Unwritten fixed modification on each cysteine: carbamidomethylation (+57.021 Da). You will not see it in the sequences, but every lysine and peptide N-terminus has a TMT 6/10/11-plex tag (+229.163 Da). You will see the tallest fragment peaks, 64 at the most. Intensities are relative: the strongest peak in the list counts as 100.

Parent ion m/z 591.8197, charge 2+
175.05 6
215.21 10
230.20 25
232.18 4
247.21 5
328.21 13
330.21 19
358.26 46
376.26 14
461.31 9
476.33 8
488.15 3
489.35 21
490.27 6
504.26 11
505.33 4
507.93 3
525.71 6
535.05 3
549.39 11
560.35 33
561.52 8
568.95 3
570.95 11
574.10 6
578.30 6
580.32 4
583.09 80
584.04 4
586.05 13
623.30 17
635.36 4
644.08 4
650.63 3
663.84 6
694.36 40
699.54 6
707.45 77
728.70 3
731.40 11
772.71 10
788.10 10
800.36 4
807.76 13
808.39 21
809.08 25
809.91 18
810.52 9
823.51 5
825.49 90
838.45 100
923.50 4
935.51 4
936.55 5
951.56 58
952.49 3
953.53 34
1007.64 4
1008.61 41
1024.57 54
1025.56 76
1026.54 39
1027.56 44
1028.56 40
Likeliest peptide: QMAFMLGR
Estimated probability: 0.99
Not ruled out: n/a
Mods: only the fixed ones | Formula: C49[13C]4H88N13[15N]O12S2 | Share of listed intensity explained: 56% | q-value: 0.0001 | Precursor neutral mass: 1181.625 Da | Order not fixed by the main ion series: none
Peak labels: y1 175.05, y2 232.18, y4 476.33, y5 623.30, y6 694.36, y7 825.49, b1 358.26, b2 489.35, b3 560.35, b4 707.45, b5 838.45, b6 951.56, b7 1008.61, y2-NH3 215.21, y3-NH3 328.21, y7-NH3 808.39, a1 330.21, a2 461.31, precursor-H2O^2+ 583.09, b2 isotope 490.27, b3 isotope 561.52, b6 isotope 952.49

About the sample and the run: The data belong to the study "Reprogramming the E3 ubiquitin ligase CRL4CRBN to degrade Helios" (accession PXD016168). Sampled organism(s): Homo sapiens. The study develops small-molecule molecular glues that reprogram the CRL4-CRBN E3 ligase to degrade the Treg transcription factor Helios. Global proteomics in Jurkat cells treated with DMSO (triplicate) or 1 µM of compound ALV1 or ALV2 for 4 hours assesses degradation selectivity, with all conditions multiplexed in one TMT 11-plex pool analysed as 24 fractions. The digesting enzyme was trypsin. Acquired on Orbitrap Fusion Lumos with CID. MS2 resolution: low (0.5 m/z tolerance).